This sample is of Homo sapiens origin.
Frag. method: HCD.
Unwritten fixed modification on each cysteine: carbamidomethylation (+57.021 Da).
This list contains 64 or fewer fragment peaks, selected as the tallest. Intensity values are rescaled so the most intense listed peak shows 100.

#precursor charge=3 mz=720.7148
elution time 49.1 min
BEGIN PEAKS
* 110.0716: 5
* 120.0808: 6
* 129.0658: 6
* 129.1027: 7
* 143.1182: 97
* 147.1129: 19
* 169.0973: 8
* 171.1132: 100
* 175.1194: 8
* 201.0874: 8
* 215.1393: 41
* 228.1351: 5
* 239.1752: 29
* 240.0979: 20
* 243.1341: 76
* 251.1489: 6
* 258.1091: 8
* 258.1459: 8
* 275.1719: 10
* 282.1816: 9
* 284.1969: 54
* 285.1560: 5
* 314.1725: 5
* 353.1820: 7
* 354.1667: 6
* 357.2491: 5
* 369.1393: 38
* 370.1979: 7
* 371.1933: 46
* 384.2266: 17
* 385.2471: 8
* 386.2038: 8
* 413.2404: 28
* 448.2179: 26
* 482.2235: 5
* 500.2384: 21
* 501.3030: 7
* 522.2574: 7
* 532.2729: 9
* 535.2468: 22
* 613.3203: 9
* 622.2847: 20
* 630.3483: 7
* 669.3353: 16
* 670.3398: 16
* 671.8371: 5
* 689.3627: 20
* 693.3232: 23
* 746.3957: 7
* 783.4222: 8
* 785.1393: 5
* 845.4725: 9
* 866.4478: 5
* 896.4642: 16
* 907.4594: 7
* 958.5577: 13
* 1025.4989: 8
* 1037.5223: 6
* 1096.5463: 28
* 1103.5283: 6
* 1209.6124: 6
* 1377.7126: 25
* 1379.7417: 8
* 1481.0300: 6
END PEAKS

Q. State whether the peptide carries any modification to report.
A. No modifications to list.

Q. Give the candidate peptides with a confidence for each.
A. AVLEQELPALAENLHQEQK (confidence 0.99)

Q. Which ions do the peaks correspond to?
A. {"y1": 147.1129, "y2": 275.1719, "y4": 532.2729, "y5": 669.3353, "y7": 896.4642, "y8": 1025.4989, "y9": 1096.5463, "y10": 1209.6124, "y12": 1377.7126, "y12^2+": 689.3627, "b2": 171.1132, "b3": 284.1969, "b4": 413.2404, "b6": 670.3398, "b7": 783.4222, "y1-H2O": 129.1027, "y2-NH3": 258.1459, "y3-H2O": 386.2038, "a2": 143.1182, "a4": 385.2471, "internal-PA": 169.0973, "internal-AE": 201.0874, "internal-LE-CO": 215.1393, "internal-NL": 228.1351, "internal-EQ-H2O": 240.0979, "internal-LE": 243.1341, "internal-LH": 251.1489, "internal-EQ": 258.1091, "internal-LPA": 282.1816, "internal-LAE": 314.1725, "internal-LEQ-H2O": 353.1820, "internal-LEQ": 371.1933, "internal-LEQE": 500.2384, "immonium H": 110.0716}

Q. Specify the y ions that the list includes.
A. y1, y2, y4, y5, y7, y8, y9, y10 and y12.